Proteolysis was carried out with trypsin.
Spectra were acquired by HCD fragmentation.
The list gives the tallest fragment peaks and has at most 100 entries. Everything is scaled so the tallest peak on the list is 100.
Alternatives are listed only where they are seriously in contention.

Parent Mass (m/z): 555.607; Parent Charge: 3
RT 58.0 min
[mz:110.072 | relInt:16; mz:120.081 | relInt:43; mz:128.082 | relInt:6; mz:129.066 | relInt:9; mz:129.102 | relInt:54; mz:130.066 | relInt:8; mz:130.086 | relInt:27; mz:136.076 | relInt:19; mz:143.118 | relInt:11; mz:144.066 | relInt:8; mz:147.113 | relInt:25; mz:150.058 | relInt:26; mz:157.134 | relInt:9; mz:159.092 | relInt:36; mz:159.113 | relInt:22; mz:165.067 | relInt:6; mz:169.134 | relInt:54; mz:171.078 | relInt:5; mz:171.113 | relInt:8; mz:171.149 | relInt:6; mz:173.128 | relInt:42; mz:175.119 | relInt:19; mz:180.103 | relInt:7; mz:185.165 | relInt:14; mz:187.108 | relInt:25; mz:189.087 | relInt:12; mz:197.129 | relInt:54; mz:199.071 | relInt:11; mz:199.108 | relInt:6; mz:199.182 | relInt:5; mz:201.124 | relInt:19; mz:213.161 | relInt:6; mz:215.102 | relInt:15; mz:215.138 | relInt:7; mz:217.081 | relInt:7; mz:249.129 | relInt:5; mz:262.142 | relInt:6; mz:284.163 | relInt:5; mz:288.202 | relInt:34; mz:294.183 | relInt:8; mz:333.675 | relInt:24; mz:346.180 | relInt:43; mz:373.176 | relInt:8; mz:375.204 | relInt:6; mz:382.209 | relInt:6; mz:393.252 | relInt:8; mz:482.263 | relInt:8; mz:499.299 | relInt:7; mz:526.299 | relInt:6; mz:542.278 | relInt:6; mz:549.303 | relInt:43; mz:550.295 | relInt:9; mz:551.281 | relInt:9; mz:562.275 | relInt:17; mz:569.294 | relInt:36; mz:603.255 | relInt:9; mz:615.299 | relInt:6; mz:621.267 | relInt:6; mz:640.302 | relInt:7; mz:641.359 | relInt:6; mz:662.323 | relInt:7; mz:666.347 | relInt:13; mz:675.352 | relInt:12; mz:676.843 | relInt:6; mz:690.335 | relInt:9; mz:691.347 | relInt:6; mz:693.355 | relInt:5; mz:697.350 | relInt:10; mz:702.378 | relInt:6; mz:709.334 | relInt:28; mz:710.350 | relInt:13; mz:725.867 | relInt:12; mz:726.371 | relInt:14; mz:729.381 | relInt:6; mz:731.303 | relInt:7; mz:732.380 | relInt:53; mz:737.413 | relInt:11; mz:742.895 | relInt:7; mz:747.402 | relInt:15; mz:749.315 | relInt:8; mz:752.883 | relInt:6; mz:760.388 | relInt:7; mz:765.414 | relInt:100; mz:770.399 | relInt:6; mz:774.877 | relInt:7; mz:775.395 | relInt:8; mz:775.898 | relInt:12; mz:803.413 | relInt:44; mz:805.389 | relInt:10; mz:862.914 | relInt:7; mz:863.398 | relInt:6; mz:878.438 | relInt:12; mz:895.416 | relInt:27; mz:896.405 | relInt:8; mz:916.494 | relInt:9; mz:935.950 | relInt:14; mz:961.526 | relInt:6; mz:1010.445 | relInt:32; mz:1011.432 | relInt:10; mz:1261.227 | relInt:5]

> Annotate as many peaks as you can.
159.113 a2; 175.119 y1; 187.108 b2; 288.202 y2; 562.275 y4; 603.255 b6-H2O; 621.267 b6; 666.347 y12++; 675.352 y5; 731.303 b7-H2O; 732.380 y6; 749.315 b7; 803.413 y7; 916.494 y8

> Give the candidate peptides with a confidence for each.
SVM(ox)DATQIAGLNC(cam)LR (0.99)